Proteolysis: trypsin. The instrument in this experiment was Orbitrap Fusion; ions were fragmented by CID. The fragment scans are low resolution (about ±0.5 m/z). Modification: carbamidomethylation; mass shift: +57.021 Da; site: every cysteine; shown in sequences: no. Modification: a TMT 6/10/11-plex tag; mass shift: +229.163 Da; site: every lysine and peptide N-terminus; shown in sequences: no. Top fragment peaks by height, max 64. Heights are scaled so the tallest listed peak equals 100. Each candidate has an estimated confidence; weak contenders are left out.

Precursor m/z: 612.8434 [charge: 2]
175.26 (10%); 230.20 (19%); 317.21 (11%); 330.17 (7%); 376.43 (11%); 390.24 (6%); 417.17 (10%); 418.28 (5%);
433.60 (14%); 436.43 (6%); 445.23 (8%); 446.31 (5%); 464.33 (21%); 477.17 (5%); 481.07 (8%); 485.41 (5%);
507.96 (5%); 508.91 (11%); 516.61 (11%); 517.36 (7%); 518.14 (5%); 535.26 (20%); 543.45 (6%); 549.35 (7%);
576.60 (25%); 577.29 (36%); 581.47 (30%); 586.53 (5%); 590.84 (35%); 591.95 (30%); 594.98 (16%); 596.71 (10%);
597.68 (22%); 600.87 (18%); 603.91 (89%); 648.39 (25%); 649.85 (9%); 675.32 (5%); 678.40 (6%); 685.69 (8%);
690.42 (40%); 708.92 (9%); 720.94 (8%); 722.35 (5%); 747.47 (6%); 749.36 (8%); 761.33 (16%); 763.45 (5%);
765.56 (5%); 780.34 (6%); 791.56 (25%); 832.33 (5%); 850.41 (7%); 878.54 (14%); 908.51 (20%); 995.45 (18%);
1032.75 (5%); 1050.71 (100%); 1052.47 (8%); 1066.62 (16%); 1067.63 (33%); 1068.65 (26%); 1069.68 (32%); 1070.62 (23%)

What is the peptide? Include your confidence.
SFILTSGDR, probability 0.99

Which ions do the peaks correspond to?
y1 175.26, b1 317.21, y3-NH3 330.17, y4-NH3 417.17, a2 436.43, b2 464.33, y5-H2O 517.36, y5 535.26, a3 549.35, b3 577.29, parent-H2O^2+ 603.91, y6 648.39, b4 690.42, y7 761.33, a5 763.45, b5 791.56, b6 878.54, y8 908.51, b8 1050.71

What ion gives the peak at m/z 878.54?
m/z 878.54 is identified as b6, representing the first 6 residues (SFILTS), charge 1+.

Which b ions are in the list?
b1, b2, b3, b4, b5, b6 and b8.

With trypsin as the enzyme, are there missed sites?
Zero missed sites.